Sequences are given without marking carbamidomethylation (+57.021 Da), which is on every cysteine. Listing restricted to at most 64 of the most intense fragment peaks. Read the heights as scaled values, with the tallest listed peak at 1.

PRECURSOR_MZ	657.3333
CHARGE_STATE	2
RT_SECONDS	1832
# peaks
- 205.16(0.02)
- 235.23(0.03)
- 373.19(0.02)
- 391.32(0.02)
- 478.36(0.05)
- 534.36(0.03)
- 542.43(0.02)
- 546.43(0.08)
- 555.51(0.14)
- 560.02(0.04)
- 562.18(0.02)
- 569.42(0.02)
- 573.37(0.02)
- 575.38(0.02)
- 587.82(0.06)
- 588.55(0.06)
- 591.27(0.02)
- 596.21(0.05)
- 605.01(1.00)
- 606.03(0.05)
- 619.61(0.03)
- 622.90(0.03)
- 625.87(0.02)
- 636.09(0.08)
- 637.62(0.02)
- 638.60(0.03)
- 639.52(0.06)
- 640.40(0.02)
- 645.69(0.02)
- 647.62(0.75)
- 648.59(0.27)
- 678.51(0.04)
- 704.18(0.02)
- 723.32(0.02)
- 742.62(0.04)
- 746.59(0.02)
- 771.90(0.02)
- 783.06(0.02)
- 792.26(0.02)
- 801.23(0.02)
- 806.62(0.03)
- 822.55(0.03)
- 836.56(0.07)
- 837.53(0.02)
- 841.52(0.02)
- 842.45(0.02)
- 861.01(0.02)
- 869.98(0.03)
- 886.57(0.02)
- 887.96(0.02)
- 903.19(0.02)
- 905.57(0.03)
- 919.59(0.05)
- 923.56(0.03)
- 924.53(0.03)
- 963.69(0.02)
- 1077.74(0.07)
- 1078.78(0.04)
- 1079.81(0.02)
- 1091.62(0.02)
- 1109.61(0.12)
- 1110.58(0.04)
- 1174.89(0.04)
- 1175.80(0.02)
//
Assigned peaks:
y2 +VS 205.16
y4 +SV 391.32
y5 +S 478.36
y7 +SL 678.51
y8 +Y 841.52
b8 836.56
b9 +S 923.56
b11 +SV 1109.61
y6-H2O 573.37
b9-H2O 905.57
b11-H2O 1091.62
b8 13C 837.53
b11 13C 1110.58
ID: QSSGLYSLSSVVS (prob. 99%)
Elemental formula: C56H92N14O22 | Calculated monoisotopic mass: 1312.6511 Da | Precursor error: +0.8 ppm | Explained intensity: 12% | Backbone bonds with an ion: 5 of 12 | Observed mass: 1312.652 Da | Order not fixed by the main ion series: Q1-L5, S7-L8, S10-V11, V12-S13

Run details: Sample: Leishmania infantum. Conditions of this sample: material: promastigote cells; genotype: parental Cas9 T7 (untagged control); treatment: anti-myc pull-down, no bait (control); extract: anti-myc immunoprecipitate, on-bead tryptic digest. The protease here was trypsin. Measured on LTQ Orbitrap Velos (CID). Fragment tolerance: 0.5 m/z.